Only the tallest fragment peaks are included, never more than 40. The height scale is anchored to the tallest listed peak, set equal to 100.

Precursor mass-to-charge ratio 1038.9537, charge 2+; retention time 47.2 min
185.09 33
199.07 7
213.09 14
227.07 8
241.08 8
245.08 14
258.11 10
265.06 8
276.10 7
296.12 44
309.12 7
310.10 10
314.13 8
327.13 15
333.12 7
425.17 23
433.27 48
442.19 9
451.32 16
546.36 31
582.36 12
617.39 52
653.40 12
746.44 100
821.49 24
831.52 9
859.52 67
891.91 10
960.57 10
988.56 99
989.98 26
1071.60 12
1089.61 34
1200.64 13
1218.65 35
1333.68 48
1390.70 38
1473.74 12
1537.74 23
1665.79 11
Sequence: (+304.21)-QLAELETEDGM(+15.99)QES(+79.97)P - 99%
PTMs: a TMTpro tag on the N-terminus, oxidation on M11 and phosphorylation on S14
Molecular formula: C76[13C]7H135N18[15N]2O37PS
Theoretical neutral mass: 2075.8931 Da
Mass error: -0.1 ppm
Share of listed intensity explained: 77%
Bonds covered: 12 of 14
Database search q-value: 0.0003
Neutral mass: 2075.893 Da
Residues the ladder does not order: E13-P15
Assigned peaks:
185.09 33 y2-H3PO4
199.07 7 unassigned
213.09 14 unassigned
227.07 8 int(ED-H2O)
241.08 8 unassigned
245.08 14 int(ED)
258.11 10 int(QE)
265.06 8 y2-H2O
276.10 7 int(M(+15.99)Q)
296.12 44 unassigned
309.12 7 unassigned
310.10 10 unassigned
314.13 8 y3-H3PO4
327.13 15 unassigned
333.12 7 int(GM(+15.99)Q)
425.17 23 unassigned
433.27 48 b1
442.19 9 y4-H3PO4
451.32 16 unassigned
546.36 31 b2
582.36 12 unassigned
617.39 52 b3
653.40 12 unassigned
746.44 100 b4
821.49 24 unassigned
831.52 9 a5
859.52 67 b5
891.91 10 unassigned
960.57 10 a6
988.56 99 b6
989.98 26 unassigned
1071.60 12 b7-H2O
1089.61 34 b7
1200.64 13 b8-H2O
1218.65 35 b8
1333.68 48 b9
1390.70 38 b10
1473.74 12 b11-CH4SO
1537.74 23 b11
1665.79 11 b12

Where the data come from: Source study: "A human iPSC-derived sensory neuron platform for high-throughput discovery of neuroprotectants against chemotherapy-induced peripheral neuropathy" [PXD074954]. Sampled organism(s): Homo sapiens. SDS lysis, reduction/alkylation, methanol/chloroform precipitation, Lys-C/trypsin digestion, Fe-NTA phosphopeptide enrichment, TMTpro 18plex labelling, high-pH reversed-phase fractionation into 24 fractions, LC-MS/MS on Orbitrap Ascend. Conditions of this sample: run type: fraction series; extract: Fe-NTA phosphopeptide enrichment; fraction: 7. Enzyme used for proteolysis: trypsin. The instrument in this experiment was Orbitrap Ascend; ions were fragmented by HCD.